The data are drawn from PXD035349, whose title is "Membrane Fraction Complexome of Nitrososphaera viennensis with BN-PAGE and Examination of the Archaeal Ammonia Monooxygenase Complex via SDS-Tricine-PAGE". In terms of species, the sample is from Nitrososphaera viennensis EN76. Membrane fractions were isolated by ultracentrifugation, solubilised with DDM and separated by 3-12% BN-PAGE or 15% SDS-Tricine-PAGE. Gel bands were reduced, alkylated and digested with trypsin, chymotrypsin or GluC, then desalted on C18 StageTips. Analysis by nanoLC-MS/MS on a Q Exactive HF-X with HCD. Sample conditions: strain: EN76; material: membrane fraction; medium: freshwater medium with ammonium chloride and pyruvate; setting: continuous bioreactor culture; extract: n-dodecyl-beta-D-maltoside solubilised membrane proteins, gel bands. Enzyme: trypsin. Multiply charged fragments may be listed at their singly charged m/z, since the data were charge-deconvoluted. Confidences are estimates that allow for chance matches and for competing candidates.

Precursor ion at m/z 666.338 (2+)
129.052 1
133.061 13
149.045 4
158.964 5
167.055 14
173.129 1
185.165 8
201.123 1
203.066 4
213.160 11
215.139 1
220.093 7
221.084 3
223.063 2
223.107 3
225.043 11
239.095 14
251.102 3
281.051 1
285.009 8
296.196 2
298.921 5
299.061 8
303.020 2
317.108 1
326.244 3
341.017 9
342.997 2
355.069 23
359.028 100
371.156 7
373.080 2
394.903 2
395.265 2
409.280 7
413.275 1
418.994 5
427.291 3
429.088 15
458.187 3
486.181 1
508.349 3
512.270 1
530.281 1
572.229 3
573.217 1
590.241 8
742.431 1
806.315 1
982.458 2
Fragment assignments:
133.06	y(1)+
185.17	a(2)+
203.07	y(2)-NH3+
213.16	b(2)+
220.09	y(2)+
317.11	y(3)-H2O+
326.24	b(3)+
371.16	internal-DPSA
409.28	b(4)-H2O+
427.29	b(4)+
458.19	internal-PSADS
508.35	b(5)-H2O+
572.23	y(6)-H2O+
573.22	y(6)-NH3+
590.24	y(6)+
742.43	b(7)+
806.32	y(8)+
Ranking:
#1 VILTVTDPSADSN (confidence 99%)
Modifications: none | Backbone bonds with an ion: 7 of 12 | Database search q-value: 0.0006 | Taxon: Nitrososphaera viennensis